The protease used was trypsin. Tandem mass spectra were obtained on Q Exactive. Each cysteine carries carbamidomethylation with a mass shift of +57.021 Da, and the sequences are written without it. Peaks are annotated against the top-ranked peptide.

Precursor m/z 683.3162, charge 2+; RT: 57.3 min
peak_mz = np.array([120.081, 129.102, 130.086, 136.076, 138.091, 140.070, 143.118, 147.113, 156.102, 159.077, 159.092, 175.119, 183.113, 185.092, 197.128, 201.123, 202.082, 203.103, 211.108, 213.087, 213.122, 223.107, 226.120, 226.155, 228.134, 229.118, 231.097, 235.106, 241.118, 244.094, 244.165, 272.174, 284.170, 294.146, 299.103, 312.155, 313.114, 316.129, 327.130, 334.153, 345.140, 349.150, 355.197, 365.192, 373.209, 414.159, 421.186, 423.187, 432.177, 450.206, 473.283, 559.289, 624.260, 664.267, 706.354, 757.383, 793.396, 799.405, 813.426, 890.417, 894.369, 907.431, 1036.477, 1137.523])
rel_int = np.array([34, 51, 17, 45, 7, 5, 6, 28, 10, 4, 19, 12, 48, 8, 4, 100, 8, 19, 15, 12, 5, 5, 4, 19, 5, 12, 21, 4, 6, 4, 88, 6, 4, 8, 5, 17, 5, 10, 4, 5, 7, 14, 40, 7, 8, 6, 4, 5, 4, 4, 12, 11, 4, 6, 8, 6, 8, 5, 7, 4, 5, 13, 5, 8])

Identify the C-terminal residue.
K, that is, lysine.

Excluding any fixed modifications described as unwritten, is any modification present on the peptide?
No, nothing to report.

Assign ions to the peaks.
y_1 147.11 | y_2 244.17 | y_3 373.21 | y_4 559.29 | y_5 706.35 | y_6 793.40 | y_7 907.43 | y_8 1036.48 | y_9 1137.52 | b_2 229.12 | y_1-H2O 129.10 | y_1-NH3 130.09 | y_2-H2O 226.16 | y_3-H2O 355.20 | b_2-H2O 211.11 | b_3-H2O 312.16 | a_2 201.12 | internal-NS 202.08 | internal-TE-CO 203.10 | internal-TE-H2O 213.09 | internal-TE 231.10 | internal-SF 235.11 | internal-EN 244.09 | internal-WE 316.13 | internal-TEN-H2O 327.13 | internal-FW 334.15 | internal-TEN 345.14 | internal-NSF 349.15 | internal-SFW 421.19 | imm(F) 120.08 | imm(W) 159.09

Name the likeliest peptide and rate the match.
1. EVTENSFWEPK [90%]

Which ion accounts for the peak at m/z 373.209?
At m/z 373.209: y_3, corresponding to the last 3 residues (EPK), charge 1+.

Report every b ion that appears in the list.
b2.